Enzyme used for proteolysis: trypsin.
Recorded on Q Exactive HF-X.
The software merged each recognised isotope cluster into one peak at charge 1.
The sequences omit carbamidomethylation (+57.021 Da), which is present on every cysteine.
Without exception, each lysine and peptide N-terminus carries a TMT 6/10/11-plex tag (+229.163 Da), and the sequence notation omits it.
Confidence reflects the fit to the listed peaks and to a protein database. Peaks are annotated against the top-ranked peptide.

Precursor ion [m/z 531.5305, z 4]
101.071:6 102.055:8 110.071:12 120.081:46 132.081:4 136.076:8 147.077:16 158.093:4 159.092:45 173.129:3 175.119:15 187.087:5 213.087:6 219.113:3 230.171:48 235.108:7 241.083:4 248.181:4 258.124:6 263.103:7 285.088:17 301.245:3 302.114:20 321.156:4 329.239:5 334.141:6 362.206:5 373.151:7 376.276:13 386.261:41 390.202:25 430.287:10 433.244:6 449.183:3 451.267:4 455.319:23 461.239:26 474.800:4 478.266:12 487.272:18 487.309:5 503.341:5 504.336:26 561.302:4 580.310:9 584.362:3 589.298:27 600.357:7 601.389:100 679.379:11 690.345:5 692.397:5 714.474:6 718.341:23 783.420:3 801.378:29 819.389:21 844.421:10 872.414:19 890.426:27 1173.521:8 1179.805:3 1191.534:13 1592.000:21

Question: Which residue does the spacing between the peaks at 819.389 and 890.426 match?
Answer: Delta = 71.037; match: alanine (A) (residue mass 71.037).

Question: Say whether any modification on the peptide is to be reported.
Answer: The answer is no.

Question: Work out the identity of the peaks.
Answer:
* 601.389 = y3
* 230.171 = whole tag
* 120.081 = immonium F
* 159.092 = immonium W
* 801.378 = b5-18
* 589.298 = b3
* 890.426 = b6
* 461.239 = b2
* 504.336 = y2
* 390.202 = b1
* 718.341 = b4
* 455.319 = internal-PK
* 819.389 = b5
* 302.114 = internal-WD
* 872.414 = b6-18
* 147.077 = y1
* 1191.534 = b8
* 1173.521 = b8-18
* 102.055 = immonium E
* 263.103 = internal-DF
* 235.108 = internal-DF-28
* 373.151 = internal-AWD
* 714.474 = y4
* 258.124 = internal-AW
* 433.244 = a2
* 334.141 = internal-DFA
* 101.071 = immonium Q
* 487.309 = y2-17
* 362.206 = a1
* 690.345 = a4
* 561.302 = a3
* 449.183 = internal-WDF
* 584.362 = y3-17
* 219.113 = internal-FA

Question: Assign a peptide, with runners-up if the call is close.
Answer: CAQETAWDFALPKQ
Posterior probability: 99%

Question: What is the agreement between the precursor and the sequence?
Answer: Calculation gives m/z 531.5304, hence an error of +0.3 ppm.

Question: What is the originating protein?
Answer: Calcium uptake protein 1, mitochondrial (MICU1, Q9BPX6), residues 463 to 476.

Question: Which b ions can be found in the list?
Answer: b1, b2, b3, b4, b5, b6 and b8.